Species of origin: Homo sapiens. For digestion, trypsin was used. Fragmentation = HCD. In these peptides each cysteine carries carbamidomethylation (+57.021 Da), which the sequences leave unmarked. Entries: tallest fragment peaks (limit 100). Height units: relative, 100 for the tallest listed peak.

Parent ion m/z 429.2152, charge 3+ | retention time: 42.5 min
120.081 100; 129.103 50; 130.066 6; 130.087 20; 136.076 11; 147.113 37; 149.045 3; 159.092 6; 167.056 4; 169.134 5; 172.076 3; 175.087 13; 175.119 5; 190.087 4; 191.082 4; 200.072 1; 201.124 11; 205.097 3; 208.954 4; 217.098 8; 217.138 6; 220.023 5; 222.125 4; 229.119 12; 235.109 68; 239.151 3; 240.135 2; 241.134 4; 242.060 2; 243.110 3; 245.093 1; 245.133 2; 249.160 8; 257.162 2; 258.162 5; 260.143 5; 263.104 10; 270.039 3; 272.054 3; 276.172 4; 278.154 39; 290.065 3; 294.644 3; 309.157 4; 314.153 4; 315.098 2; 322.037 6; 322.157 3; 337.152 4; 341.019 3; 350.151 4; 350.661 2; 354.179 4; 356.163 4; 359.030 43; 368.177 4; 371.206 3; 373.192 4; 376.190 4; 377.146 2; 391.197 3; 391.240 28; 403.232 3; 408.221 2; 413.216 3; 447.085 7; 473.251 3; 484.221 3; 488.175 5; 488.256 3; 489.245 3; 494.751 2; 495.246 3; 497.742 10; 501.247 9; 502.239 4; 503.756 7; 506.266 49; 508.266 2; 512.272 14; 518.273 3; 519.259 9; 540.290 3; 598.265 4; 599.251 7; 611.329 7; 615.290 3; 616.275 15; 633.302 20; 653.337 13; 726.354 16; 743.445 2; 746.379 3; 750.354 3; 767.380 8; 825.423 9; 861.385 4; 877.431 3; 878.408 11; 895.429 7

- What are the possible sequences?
  * DFKQNFDLMK (0.99)

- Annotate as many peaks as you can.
  120.081 = imm(F), 129.103 = y1-H2O, 130.087 = y1-NH3, 147.113 = y1, 201.124 = int. DL-CO, 217.138 = int. LM-CO, 229.119 = int. DL, 235.109 = a2, 243.110 = int. QN, 245.093 = b2-H2O, 245.133 = int. LM, 257.162 = int. KQ, 260.143 = y2-H2O, 263.104 = b2, 276.172 = int. FK, 278.154 = y2, 371.206 = int. KQN, 373.192 = b3-H2O, 376.190 = int. FDL, 377.146 = int. NFD, 391.197 = b3, 391.240 = y3, 488.256 = y4-H2O, 489.245 = y4-NH3, 501.247 = b4-H2O, 503.756 = y8-NH3++, 506.266 = y4, 512.272 = y8++, 518.273 = int. FKQN, 519.259 = b4, 615.290 = b5-H2O, 616.275 = b5-NH3, 633.302 = b5, 653.337 = y5, 750.354 = y6-NH3, 767.380 = y6, 877.431 = y7-H2O, 878.408 = y7-NH3

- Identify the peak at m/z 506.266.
  The identity of the m/z 506.266 peak is y4: the last 4 residues (DLMK), charge 1+.

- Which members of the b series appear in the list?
  b2, b3, b4 and b5.